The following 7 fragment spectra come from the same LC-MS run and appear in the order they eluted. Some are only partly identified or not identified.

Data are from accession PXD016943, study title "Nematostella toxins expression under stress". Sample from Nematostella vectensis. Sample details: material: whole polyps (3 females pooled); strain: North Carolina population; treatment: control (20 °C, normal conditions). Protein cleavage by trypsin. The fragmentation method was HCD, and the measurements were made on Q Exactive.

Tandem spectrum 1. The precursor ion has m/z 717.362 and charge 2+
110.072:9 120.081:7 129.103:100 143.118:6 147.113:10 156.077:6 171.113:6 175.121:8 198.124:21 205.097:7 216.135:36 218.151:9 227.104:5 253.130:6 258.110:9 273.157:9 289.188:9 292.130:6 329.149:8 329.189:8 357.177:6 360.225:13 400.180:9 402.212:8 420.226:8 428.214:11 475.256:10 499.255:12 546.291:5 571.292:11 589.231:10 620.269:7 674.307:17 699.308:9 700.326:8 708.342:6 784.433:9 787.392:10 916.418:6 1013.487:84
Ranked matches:
- FGSKPEIGGC(cam)APGR isolated at M+1, secure, 99%
Monoisotopic mass: 1431.6929 Da; Measured neutral mass: 1432.709 Da (M+1 peak); Residues whose order the peaks leave open: F1-G2, P5-E6, G8-A11, P12-G13
Fragment ions: 120.08 -> immonium F | 175.12 -> y1 | 205.10 -> b2 | 273.16 -> int. GSK | 292.13 -> b3 | 329.15 -> y7-NH3^2+ | 329.19 -> y3 | 357.18 -> int. EIGG | 402.21 -> b4-H2O | 420.23 -> b4 | 571.29 -> y11^2+ | 674.31 -> y7 | 708.34 -> p-NH3^2+ | 787.39 -> y8 | 1013.49 -> y10

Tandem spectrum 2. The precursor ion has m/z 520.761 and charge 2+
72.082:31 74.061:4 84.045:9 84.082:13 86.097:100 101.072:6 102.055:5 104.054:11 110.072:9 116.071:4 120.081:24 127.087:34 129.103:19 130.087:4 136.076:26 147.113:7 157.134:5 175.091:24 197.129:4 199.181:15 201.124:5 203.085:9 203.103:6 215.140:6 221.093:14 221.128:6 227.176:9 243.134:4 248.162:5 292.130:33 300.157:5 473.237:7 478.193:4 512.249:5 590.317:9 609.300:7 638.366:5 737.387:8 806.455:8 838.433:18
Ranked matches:
- YGISFPNDK, uncertain, 55%
- something else, uncertain, 45%
Measured neutral mass: 1039.507 Da
Fragment ions: 84.08 -> immonium K-NH3 | 86.10 -> immonium L/I | 120.08 -> immonium F | 129.10 -> y1-H2O | 130.09 -> y1-NH3 | 136.08 -> immonium Y | 147.11 -> y1 | 203.09 -> b2-H2O | 221.09 -> b2 | 473.24 -> y4 | 512.25 -> p-NH3^2+

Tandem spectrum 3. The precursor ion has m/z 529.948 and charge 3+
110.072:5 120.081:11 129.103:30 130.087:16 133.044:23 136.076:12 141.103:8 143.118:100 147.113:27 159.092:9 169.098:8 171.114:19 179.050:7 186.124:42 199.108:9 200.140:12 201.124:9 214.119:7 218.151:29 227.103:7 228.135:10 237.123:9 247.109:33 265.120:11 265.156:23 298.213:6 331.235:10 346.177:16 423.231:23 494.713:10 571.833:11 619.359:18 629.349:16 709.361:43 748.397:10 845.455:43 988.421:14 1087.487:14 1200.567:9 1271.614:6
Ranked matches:
- GLC(cam)DAIRNEEVLAK, probable, 90%
Monoisotopic mass: 1586.8086 Da; Measured neutral mass: 1586.822 Da; Residues whose order the peaks leave open: G1-L2, A5-V11
Fragment ions: 129.10 -> y1-H2O | 130.09 -> y1-NH3 | 133.04 -> immonium C(cam) | 143.12 -> a2 | 147.11 -> y1 | 171.11 -> b2 | 200.14 -> y2-H2O | 201.12 -> y2-NH3 | 218.15 -> y2 | 331.24 -> y3 | 571.83 -> y10^2+ | 629.35 -> y11^2+ | 709.36 -> y12^2+

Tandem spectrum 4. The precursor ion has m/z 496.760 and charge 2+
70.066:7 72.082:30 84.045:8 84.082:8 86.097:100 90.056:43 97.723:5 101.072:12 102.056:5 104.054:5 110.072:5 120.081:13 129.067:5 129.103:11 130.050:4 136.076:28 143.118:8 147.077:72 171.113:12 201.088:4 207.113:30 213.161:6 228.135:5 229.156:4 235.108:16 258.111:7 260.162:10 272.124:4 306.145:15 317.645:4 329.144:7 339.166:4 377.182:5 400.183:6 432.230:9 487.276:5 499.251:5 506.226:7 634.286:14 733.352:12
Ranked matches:
- AYAAEQVLGA, secure, 99%
Monoisotopic mass: 991.4975 Da; Measured neutral mass: 991.505 Da; Residues whose order the peaks leave open: A1-Y2
Fragment ions: 72.08 -> immonium V | 84.05 -> immonium E-H2O | 86.10 -> immonium L/I | 90.06 -> y1 | 101.07 -> immonium Q | 102.06 -> immonium E | 129.07 -> y2-H2O | 136.08 -> immonium Y | 143.12 -> int. LG-CO | 147.08 -> y2 | 171.11 -> int. LG | 201.09 -> int. AE | 207.11 -> a2 | 213.16 -> int. VL | 228.14 -> int. QV | 235.11 -> b2 | 258.11 -> int. EQ | 260.16 -> y3 | 272.12 -> int. AAE | 306.15 -> b3 | 329.14 -> int. AEQ | 377.18 -> b4 | 400.18 -> int. AAEQ | 506.23 -> b5 | 634.29 -> b6 | 733.35 -> b7

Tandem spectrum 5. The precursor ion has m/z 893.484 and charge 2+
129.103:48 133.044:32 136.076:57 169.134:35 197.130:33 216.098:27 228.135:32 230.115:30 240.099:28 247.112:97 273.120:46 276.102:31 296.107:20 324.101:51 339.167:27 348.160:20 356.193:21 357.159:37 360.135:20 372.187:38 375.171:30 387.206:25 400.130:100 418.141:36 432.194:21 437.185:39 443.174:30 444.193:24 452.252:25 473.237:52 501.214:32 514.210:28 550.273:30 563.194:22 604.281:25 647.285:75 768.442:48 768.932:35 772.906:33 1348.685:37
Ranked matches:
- AGLPVTGEIDAATIAQMK, uncertain, 60%
- something else, uncertain, 40%
Measured neutral mass: 1784.953 Da
Fragment ions: 129.10 -> y1-H2O | 772.91 -> y15^2+ | 1348.69 -> y13

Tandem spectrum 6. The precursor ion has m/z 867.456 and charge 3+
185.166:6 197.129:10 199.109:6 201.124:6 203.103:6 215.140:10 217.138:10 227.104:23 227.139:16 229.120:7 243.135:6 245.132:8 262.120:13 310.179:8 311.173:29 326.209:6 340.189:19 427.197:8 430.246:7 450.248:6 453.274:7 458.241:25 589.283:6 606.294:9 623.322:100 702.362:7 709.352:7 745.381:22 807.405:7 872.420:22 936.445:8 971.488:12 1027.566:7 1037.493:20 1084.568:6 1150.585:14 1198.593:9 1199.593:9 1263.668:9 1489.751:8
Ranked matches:
- M(ox)KELGIGN(deam)AIIEIDLVYNGIDYK isolated at M+2, favoured, 80%
- M(ox)KELGIGNAIIEIDLVYNGIDYK isolated at M+3, outside chance, 10%
The extra dalton could be deamidation or an isotope peak.
Measured neutral mass: 2599.346 Da (M+2 peak)
Fragment ions (best match): 310.18 -> y2 | 709.35 -> y6 | 745.38 -> b7 | 872.42 -> y7 | 971.49 -> y8 | 1084.57 -> y9 | 1199.59 -> y10

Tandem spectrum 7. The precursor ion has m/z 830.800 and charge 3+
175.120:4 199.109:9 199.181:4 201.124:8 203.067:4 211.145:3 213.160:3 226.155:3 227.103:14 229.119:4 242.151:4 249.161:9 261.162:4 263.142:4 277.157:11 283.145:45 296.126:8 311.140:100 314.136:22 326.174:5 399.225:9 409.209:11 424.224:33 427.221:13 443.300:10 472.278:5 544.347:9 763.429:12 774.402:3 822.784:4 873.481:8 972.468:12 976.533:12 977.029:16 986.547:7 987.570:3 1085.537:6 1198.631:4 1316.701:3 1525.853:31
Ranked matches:
- YFILPESLPLDTLLVDDTPKAK isolated at M+2, probable, 90%
Monoisotopic mass: 2487.3512 Da; Measured neutral mass: 2489.378 Da (M+2 peak); Residues whose order the peaks leave open: Y1-F2, P5-L8, P9-L13, L14-V15, P19-K22
Fragment ions: 199.11 -> int. TP | 201.12 -> y2-NH3 | 211.15 -> int. LP | 213.16 -> int. LV | 226.16 -> int. PK | 227.10 -> int. PE | 229.12 -> int. LD | 261.16 -> int. FI | 283.15 -> a2 | 296.13 -> int. PES-H2O | 311.14 -> b2 | 314.14 -> int. PES | 326.17 -> int. PLD | 424.22 -> b3 | 427.22 -> int. LPES | 443.30 -> y4 | 544.35 -> y5 | 763.43 -> y14^2+ | 774.40 -> y7 | 976.53 -> y18^2+ | 977.03 -> y18^2+ 13C | 986.55 -> y9 | 1525.85 -> y14